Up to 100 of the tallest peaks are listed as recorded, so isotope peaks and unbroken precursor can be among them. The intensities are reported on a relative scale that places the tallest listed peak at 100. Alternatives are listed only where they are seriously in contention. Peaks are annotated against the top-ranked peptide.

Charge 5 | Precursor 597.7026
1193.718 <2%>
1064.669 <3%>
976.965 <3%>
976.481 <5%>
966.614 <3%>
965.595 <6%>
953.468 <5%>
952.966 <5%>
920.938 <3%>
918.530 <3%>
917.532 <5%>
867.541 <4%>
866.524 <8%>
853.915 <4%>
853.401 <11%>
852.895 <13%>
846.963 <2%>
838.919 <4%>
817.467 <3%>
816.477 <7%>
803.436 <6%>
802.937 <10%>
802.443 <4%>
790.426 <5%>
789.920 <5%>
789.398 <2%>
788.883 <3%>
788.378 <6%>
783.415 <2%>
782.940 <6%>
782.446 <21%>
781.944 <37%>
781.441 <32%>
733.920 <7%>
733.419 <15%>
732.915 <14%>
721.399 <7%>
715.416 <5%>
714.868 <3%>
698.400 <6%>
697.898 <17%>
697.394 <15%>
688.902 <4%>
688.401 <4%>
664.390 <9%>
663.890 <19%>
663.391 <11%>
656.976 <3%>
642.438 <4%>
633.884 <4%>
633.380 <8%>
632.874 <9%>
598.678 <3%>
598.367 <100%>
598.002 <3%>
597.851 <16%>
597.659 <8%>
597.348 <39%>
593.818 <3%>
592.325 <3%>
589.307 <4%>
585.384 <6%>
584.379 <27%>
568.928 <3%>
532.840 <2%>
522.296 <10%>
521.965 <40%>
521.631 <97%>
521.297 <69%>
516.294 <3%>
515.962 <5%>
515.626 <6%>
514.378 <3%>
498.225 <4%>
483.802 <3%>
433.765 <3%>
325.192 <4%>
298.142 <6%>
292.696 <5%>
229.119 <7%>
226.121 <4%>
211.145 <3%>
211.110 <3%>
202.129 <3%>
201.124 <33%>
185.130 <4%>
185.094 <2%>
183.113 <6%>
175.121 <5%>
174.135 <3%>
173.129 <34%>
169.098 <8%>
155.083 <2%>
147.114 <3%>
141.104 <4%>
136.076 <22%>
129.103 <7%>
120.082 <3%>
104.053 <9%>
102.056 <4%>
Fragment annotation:
| m/z | ion |
|---|---|
| 102.06 | imm(E) |
| 104.05 | imm(M) |
| 120.08 | imm(F) |
| 129.10 | y1-H2O |
| 136.08 | imm(Y) |
| 147.11 | y1 |
| 173.13 | a2 |
| 174.14 | a2 iso1 |
| 183.11 | b2-H2O |
| 201.12 | b2 |
| 202.13 | b2 iso1 |
| 292.70 | y5²⁺ |
| 325.19 | int PQV |
| 584.38 | y5 |
| 585.38 | y5 iso1 |
| 715.42 | y6 |
| 816.48 | y7 |
| 917.53 | y8 |
| 918.53 | y8 iso1 |
| 952.97 | b16²⁺ |
| 953.47 | b16²⁺ iso1 |
Match: SLGPFEPHRLHLDEM(+15.99)EYTTMPQVLK - 0.90
Modified residues: oxidation on M15
Elemental formula: C133H206N34O40S2
Theoretical neutral mass: 2983.4572 Da
Precursor error: +6.5 ppm
Cleavages seen: 7 of 24
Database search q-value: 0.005
Protein match: Fructose-1,6-bisphosphate aldolase/phosphatase (fbp, A0A1M6EZI1)
Protein positions: 330-354
Precursor neutral mass: 2983.477 Da
Residues whose order the peaks leave open: S1-L2, G3-E16, P21-L24
Likely interfering peptide: EVPAEAEVVSHQLLLR/3 at m/z 597.33, with y1 175.12, b2 229.12, y4 514.38, y5 642.44, y7 866.52, y8 965.60, y9 1064.67

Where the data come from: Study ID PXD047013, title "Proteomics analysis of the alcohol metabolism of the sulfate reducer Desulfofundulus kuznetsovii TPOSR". This one is from Desulfofundulus sp. TPOSR. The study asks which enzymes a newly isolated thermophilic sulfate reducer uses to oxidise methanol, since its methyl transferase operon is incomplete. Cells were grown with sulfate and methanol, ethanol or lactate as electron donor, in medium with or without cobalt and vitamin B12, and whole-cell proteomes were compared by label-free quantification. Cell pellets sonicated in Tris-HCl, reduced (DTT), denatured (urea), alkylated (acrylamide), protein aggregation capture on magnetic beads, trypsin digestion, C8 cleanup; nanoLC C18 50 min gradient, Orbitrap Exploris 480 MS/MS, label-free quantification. The sample: strain: TPOSR (DSM 110707); genome: GCF_011393055.1; material: cells; treatment: lactate (20 mM) as electron donor; time: mid-exponential phase. Proteins were cut into peptides with trypsin. Instrument used: Orbitrap Exploris 480. Fragmentation used: HCD.